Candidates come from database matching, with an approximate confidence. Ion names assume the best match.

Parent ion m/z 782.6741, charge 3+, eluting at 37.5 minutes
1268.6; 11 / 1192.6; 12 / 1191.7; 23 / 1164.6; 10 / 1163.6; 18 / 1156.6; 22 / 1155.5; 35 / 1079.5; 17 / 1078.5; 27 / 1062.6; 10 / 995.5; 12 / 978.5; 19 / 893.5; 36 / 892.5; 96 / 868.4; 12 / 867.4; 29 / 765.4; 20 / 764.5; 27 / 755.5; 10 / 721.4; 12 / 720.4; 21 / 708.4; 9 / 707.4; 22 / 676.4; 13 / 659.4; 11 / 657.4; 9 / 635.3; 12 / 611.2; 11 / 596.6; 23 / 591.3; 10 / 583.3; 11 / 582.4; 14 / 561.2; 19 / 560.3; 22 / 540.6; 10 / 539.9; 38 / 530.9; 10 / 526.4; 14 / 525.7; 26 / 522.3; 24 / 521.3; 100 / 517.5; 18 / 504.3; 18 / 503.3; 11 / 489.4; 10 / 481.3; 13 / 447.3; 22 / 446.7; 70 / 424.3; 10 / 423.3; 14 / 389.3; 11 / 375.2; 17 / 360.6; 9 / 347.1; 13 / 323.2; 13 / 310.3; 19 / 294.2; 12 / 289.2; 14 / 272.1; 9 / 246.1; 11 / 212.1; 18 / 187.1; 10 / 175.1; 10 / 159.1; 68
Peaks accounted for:
521.3  y4+
892.5  b8+
446.7  b8++
159.1  imm W
539.9  b9++
893.5  b8+ isotope
1155.5  y9+
867.4  y7+
1078.5  b9+
522.3  y4+ isotope
596.6  b10++
1191.7  b10+
1156.6  y9+ isotope
707.4  y6+
720.4  b6+
978.5  y8-NH3+
310.3  y2+
504.3  y4-NH3+
1079.5  b9+ isotope
423.3  b3+
676.4  b11++
294.2  b2+
868.4  y7+ isotope
721.4  b6+ isotope
995.5  y8+
1192.6  b10+ isotope
1268.6  y10+
389.3  b7++
503.3  b4-NH3+ or y4-H2O+
530.9  b9-H2O++
424.3  y3+
591.3  b5+
708.4  y6+ isotope
Top candidate: HREPAEGDWLC(+57.02)QC(+57.02)GEPNYK, 99%
Modified residues: carbamidomethylation on C11 and carbamidomethylation on C13 | Chemical formula: C99H144N30O33S2 | Calculated monoisotopic mass: 2344.9953 Da | Mass error: +2.2 ppm | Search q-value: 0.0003 | Species: Trypanosoma brucei | Observed mass: 2345.000 Da

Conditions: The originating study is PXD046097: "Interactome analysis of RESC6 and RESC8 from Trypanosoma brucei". The origin of the sample is Trypanosoma brucei. Conditions of this sample: strain: procyclic form 29-13; material: mitochondrial extract; extract: streptavidin pulldown of biotinylated proteins; genotype: RESC6-TurboID, RESC14 RNAi. Protease for the digest: trypsin. How were the spectra acquired? On Orbitrap Fusion Lumos, using HCD. Expect fragment mass errors of up to 0.5 m/z.